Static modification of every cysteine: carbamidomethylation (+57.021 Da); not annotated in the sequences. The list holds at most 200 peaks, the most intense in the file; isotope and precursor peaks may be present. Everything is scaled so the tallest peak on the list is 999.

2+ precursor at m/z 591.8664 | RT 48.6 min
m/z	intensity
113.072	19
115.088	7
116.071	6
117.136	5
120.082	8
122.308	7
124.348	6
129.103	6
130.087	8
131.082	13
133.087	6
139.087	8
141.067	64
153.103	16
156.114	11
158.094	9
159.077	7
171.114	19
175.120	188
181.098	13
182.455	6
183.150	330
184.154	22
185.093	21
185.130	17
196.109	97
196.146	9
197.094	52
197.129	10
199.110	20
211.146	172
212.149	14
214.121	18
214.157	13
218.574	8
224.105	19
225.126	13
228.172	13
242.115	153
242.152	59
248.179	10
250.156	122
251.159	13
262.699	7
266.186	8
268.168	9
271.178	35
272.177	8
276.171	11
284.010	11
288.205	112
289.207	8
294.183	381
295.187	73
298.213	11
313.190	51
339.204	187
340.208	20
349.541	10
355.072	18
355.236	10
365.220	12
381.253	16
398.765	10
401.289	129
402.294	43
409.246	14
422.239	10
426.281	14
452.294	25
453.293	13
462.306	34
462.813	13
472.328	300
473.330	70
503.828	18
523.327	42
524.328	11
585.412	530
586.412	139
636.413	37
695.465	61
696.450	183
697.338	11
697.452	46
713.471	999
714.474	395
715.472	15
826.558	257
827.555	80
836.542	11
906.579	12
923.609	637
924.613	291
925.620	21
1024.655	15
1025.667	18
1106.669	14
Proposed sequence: GTTPLQLAIIR, probability 0.99
Modified residues: none
Chemical formula: C53H95N15O15
Calculated mass: 1181.7132 Da
Precursor error: +4.3 ppm
Explained intensity: 82%
Protein: Ankyrin repeat and SOCS box protein 7 (ASB7, Q9H672)
Precursor neutral mass: 1181.718 Da
Identified fragments:
713.471: y6
923.609: y8
585.412: y5
714.474: y6 13C
183.150: internal PL-CO
472.328: y4
924.613: y8 13C
826.558: y7
175.120: y1
339.204: internal PLQ
696.450: y6-NH3
211.146: internal PL
242.115: b3-H2O
586.412: y5 13C
401.289: y3
288.205: y2
827.555: y7 13C
473.330: y4 13C
141.067: b2-H2O
242.152: internal LQ
313.190: internal QLA
697.452: y6-NH3 13C
402.294: y3 13C
523.327: internal PLQLA
636.413: internal PLQLAI
271.178: y2-NH3
462.306: y8^2
184.154: internal PL-CO 13C
925.620: y8 13C2
199.110: internal TP
340.208: internal PLQ 13C
171.114: internal TP-CO
503.828: y9-H2O^2
1025.667: y9 13C
185.130: internal LA
1024.655: y9
715.472: y6 13C2
212.149: internal PL 13C
181.098: internal TP-H2O
214.157: internal LQ-CO
131.082: a2
906.579: y8-NH3
524.328: internal PLQLA 13C
298.213: internal LAI
355.236: internal LQL
158.094: y1-NH3
289.207: y2 13C
159.077: b2

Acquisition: Source organism: Homo sapiens. Digestion of the proteins employed trypsin. Fragment ions were generated by HCD.